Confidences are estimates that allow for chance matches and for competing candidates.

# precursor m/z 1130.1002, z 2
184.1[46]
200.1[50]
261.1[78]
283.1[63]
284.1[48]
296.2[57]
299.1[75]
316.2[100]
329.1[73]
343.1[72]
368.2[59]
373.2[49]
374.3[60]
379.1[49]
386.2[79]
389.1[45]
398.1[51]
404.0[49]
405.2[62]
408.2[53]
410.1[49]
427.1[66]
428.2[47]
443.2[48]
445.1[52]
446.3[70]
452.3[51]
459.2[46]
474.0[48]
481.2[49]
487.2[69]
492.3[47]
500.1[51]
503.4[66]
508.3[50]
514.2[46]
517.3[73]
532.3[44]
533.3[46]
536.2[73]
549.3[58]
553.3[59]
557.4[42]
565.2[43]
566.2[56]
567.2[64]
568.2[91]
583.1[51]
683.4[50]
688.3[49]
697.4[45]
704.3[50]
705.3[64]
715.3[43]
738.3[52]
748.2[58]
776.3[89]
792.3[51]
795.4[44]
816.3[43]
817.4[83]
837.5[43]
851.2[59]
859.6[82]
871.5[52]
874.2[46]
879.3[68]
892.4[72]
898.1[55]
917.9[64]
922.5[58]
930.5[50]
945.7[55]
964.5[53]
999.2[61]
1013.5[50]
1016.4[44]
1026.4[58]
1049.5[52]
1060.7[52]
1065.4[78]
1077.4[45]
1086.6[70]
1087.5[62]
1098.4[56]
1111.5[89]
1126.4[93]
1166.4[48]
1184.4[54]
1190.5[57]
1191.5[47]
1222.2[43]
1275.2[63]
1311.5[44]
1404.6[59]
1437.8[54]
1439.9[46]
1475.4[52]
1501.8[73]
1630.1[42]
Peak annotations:
y2 261.1
y3 374.3
y4 487.2
y7 817.4
y8 930.5
y10 1190.5
y12 1404.6
y13 1501.8
b3 316.2
b5 517.3
y10 iso1 1191.5
Hits:
- LSDNSIQPTLLM[Oxidation]LNESIINK	very strong, 99%
Bond coverage: 10 of 19
Source protein: DRTGG (Tery_2747, Q110Z4)
Location: 67-86
Observed mass: 2258.186 Da

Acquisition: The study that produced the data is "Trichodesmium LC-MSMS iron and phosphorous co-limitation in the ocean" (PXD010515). This sample is of Trichodesmium erythraeum IMS101 origin. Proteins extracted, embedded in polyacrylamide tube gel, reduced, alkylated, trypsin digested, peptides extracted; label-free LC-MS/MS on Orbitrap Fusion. Sample details: strain: IMS101. Enzyme: trypsin. MS instrument: Orbitrap Fusion. Expect fragment mass errors of up to 0.5 m/z.